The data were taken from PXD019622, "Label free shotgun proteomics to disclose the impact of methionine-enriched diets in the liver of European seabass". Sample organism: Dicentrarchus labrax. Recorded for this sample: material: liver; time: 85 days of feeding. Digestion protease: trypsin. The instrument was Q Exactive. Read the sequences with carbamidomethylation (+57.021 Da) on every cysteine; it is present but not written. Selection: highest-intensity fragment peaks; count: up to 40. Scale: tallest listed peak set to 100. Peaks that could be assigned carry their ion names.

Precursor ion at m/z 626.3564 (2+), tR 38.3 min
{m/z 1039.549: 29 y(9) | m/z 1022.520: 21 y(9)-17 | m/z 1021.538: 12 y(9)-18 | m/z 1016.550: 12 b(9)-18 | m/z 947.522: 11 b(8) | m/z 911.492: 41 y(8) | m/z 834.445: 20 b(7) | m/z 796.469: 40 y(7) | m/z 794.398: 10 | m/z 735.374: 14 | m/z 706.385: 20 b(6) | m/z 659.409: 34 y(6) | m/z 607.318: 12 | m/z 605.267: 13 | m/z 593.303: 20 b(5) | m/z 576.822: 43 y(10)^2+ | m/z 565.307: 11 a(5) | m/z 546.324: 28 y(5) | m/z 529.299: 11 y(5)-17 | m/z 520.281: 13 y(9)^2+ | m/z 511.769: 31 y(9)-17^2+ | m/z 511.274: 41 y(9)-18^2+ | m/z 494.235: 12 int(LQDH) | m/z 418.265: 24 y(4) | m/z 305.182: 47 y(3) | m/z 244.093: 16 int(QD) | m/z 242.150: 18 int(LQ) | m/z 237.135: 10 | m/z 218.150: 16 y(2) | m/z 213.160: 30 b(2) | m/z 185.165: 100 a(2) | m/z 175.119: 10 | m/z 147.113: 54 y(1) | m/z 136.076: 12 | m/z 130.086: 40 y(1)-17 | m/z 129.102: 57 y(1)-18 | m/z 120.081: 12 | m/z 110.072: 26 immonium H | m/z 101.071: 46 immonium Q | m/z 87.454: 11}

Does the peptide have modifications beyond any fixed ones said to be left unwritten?
None to report.

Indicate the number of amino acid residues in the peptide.
11 amino acid residues.

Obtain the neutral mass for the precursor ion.
1250.698 Da, calculated as (m/z − 1.00728) × 2.

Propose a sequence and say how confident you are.
VLQDHLQLSAK
Estimated probability: 0.99

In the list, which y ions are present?
y1, y2, y3, y4, y5, y6, y7, y8, y9 and y10.